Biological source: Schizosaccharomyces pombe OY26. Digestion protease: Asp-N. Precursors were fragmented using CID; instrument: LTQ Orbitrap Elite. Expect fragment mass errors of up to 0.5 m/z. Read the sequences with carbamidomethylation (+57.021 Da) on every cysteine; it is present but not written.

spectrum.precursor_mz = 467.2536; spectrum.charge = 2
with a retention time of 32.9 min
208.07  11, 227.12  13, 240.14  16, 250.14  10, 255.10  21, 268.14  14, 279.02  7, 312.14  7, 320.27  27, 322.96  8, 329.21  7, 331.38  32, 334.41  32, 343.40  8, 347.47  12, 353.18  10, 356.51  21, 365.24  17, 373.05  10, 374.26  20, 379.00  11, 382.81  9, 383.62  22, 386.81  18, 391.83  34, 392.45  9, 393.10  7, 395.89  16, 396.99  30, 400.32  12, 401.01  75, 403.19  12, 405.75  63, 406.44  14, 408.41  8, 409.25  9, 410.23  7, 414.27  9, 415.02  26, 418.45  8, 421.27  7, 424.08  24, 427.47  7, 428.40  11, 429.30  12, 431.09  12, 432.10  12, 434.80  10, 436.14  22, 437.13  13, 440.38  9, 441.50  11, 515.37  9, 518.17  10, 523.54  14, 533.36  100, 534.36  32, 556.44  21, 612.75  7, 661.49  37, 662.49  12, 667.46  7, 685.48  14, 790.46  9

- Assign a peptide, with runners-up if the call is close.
  [Acetyl]-TEKARTVS
Conf.: 99%

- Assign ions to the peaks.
  533.36,y5
661.49,y6 +K
331.38,y6(2+)
790.46,y7 +E
395.89,y7(2+)
401.01,b3 +[Acetyl]-TEK
255.10,b2-H2O
534.36,y5 13C
662.49,y6 13C

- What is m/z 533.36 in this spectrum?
  The peak at m/z 533.36 is the ion y5, which here means the last 5 residues (ARTVS), charge 1+.

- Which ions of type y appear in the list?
  y5, y6 and y7.

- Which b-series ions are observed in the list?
  b3.